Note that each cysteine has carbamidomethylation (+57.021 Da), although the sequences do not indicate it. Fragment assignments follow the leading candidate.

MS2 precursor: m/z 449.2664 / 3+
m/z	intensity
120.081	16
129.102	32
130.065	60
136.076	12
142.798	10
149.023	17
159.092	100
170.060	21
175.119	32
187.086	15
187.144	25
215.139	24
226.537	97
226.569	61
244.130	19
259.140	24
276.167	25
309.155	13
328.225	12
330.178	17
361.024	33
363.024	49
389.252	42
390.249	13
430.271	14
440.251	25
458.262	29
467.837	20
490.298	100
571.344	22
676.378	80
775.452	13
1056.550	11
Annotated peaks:
175.119 y1
276.167 y2
389.252 y3
490.298 y4
676.378 y5
775.452 y6
244.130 b2
458.262 b4
571.344 b5
259.140 y2-NH3
330.178 y5-NH3++
440.251 b4-H2O
187.144 internal TI-CO
215.139 internal TI
328.225 internal TII
159.092 W immonium
Putative peptide: DKTIIVWTLTR
Confidence: secure
Elemental formula: C62H104N16O17
Theoretical neutral mass: 1344.7765 Da
Precursor error: +0.6 ppm
Explained intensity: 54%
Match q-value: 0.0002
Precursor neutral mass: 1344.777 Da
Order not fixed by the main ion series: D1-K2, T3-I4

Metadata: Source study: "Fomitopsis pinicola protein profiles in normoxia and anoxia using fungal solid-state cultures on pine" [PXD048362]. The sample under study is from Fomitopsis pinicola. Proteins run briefly into SDS-PAGE, excised as a single band, trypsin digested; peptides analysed by LC-MS/MS on an Orbitrap (Q-Exactive HF / Exploris 480). The sample was digested using trypsin. The instrument used was Orbitrap Exploris 480.